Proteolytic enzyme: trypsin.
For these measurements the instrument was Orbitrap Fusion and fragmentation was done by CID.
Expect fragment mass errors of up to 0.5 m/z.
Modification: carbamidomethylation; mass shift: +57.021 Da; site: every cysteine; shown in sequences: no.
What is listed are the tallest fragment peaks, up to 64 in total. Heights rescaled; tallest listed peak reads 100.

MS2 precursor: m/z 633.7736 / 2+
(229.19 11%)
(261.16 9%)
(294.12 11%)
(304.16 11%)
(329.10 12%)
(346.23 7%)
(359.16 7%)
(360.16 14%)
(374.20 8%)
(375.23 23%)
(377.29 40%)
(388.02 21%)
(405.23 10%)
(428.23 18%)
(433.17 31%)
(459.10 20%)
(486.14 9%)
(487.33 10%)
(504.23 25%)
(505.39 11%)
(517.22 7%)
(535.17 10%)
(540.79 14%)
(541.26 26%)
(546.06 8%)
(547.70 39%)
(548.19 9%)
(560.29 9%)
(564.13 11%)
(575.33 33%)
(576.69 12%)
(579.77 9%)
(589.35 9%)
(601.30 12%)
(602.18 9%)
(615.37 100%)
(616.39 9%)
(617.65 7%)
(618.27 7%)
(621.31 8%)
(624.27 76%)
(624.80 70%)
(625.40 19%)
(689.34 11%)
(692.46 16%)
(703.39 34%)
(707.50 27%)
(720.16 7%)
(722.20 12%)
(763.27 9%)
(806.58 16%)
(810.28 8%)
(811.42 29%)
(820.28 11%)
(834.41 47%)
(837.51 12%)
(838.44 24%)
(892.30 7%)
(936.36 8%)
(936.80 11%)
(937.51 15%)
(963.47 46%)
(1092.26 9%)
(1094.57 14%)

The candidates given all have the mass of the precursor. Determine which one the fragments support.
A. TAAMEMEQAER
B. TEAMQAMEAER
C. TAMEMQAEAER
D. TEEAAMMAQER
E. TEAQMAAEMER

C; TAMEMQAEAER.

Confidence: 99%
Peak labels: 304.16 is y2 or b3; 375.23 is y3; 405.23 is a4; 433.17 is b4; 504.23 is y4; 505.39 is y4 isotope; 547.70 is y9(2+); 564.13 is b5; 575.33 is y5; 624.27 is precursor-H2O(2+); 692.46 is b6; 703.39 is y6; 763.27 is b7; 834.41 is y7; 892.30 is b8; 963.47 is y8; 1094.57 is y9